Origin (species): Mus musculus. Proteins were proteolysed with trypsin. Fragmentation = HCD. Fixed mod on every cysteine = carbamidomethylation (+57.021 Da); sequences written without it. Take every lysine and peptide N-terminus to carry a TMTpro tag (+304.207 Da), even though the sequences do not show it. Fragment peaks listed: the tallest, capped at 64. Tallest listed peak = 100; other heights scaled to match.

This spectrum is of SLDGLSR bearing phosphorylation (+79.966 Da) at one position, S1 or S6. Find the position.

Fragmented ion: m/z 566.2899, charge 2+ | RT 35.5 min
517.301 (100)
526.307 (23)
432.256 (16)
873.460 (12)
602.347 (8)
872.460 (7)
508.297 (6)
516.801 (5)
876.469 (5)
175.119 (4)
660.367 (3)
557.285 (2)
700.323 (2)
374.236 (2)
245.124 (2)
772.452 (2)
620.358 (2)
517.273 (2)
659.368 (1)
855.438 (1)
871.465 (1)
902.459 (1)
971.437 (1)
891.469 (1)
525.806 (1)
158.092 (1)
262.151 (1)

Site: S1. Peptide: S(ph)LDGLSR. The observation of y4 at 432.256, y6 at 660.367 and b3 at 700.323 is consistent with S1 and inconsistent with S6.

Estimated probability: 0.99
What each peak is: 517.301 prec-98^2, 432.256 y4, 602.347 b3-98, 175.119 y1, 660.367 y6, 557.285 prec-18^2, 700.323 b3, 245.124 y2-17, 772.452 b5-98, 659.368 b4-98, 158.092 y1-17, 262.151 y2